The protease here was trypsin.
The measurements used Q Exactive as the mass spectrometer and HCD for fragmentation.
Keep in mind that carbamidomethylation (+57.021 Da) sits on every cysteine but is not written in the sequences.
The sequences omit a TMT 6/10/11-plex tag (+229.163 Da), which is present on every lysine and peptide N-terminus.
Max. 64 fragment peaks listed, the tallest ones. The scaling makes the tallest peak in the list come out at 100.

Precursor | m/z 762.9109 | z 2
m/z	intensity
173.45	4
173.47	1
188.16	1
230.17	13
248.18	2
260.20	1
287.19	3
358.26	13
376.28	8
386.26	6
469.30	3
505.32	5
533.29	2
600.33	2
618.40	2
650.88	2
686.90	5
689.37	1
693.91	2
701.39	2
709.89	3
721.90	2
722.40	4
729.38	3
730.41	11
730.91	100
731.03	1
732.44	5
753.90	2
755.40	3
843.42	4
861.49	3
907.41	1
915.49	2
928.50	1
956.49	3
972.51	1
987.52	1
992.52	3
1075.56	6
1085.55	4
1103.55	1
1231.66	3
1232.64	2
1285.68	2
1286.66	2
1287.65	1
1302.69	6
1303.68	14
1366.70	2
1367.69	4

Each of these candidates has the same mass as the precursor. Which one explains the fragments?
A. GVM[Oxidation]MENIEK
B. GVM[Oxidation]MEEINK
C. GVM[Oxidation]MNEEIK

Result: A, GVM[Oxidation]MENIEK. Matches among the b and y ions: 10 for A, 7 for B and 8 for C.

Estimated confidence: almost certain
Fragment assignments: 376.28: y1; 505.32: y2; 618.40: y3; 732.44: y4; 861.49: y5; 992.52: y6; 287.19: b1; 386.26: b2; 533.29: b3; 907.41: b6; 1075.56: y7-64; 469.30: b3-64; 600.33: b4-64; 729.38: b5-64; 843.42: b6-64; 1085.55: b8-64; 358.26: a2; 730.91: prec-64(2+); 753.90: prec-18(2+); 230.17: whole tag